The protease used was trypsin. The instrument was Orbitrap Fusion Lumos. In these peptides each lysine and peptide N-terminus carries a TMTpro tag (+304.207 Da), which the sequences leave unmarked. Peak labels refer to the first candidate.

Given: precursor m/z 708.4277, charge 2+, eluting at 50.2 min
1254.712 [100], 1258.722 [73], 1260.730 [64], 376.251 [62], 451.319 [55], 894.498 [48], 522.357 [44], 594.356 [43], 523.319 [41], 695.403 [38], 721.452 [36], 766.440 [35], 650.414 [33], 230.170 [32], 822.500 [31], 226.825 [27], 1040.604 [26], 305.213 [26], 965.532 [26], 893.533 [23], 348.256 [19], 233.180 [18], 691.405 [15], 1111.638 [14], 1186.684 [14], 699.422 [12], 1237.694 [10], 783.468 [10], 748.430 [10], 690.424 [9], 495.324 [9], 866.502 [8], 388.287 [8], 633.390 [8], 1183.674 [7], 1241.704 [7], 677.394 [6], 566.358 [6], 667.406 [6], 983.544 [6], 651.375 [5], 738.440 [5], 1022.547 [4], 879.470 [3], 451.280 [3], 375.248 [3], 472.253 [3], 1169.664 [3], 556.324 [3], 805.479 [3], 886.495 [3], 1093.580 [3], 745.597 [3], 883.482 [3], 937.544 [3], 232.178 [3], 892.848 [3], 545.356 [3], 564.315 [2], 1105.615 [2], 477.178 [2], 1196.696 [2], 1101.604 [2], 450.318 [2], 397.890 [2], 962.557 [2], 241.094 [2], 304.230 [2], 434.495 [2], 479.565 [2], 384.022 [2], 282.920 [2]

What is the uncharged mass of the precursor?
A neutral mass of 1414.841 Da follows from (m/z − 1.00728) × 2.

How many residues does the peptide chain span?
A total of 8 residues.

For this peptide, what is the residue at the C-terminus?
Lysine, symbol K.

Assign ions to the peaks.
451.319 y(1) +K, 522.357 y(2) +A, 650.414 y(3) +Q, 721.452 y(4) +A, 822.500 y(5) +T, 893.533 y(6) +A, 1040.604 y(7) +F, 376.251 b(1) +A, 523.319 b(2) +F, 594.356 b(3) +A, 695.403 b(4) +T, 766.440 b(5) +A, 894.498 b(6) +Q, 965.532 b(7) +A, 633.390 y(3)-NH3, 805.479 y(5)-NH3, 677.394 b(4)-H2O, 748.430 b(5)-H2O, 348.256 a(1), 495.324 a(2), 566.358 a(3), 667.406 a(4), 738.440 a(5), 866.502 a(6), 937.544 a(7), 699.422 p-H2O++, 305.213 intact tag

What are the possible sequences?
AFATAQAK (very strong)

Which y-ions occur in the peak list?
y1, y2, y3, y4, y5, y6 and y7.